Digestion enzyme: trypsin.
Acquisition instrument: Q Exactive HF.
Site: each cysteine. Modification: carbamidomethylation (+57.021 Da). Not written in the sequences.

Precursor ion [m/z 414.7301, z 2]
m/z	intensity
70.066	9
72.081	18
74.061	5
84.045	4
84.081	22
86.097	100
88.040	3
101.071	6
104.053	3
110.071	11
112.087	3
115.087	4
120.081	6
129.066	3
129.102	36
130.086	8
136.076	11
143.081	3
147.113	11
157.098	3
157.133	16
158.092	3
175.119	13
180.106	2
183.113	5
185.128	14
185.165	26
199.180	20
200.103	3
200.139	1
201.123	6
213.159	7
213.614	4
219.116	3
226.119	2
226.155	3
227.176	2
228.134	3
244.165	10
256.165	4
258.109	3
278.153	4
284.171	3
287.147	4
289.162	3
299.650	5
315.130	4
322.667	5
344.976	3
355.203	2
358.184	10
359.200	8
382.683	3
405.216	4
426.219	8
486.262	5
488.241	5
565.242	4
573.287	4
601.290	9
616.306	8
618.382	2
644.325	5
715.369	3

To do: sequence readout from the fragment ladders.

A precursor at m/z 414.7301 with charge 2+ means a neutral mass of 827.446 Da.

y series, read from the C-terminus, beginning at water plus a proton (19.018):
y1 175.119: +156.101 = R
y2 289.162: +114.043 = N
y3 426.219: +137.057 = H
y4 573.287: +147.068 = F
y5 644.325: +71.038 = A
y6 715.369: +71.044 = A
From the final y ion to the full peptide (MH+): 113.08 = L/I

b series, read from the N-terminus, beginning at a proton (1.007):
b2 185.128: +184.121 = perhaps A + L/I (order unknown)
b3 256.165: +71.037 = A

The sequence assigned to this spectrum is LAAFHNR, and its computed mass is 827.440 Da. The mass differences alone cannot distinguish L from I.

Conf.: highly likely, 90%
Fragment ions: {"imm(L/I)": 86.097, "a2": 157.133, "b2": 185.128, "y1": 175.119, "imm(H)": 110.071, "y6++": 358.184, "y3": 426.219, "imm(F)": 120.081, "y5++": 322.667, "y5": 644.325, "y4": 573.287, "y4++": 287.147, "b3": 256.165, "y6": 715.369, "y2": 289.162, "imm(R-NH3)": 112.087, "y1-NH3": 158.092}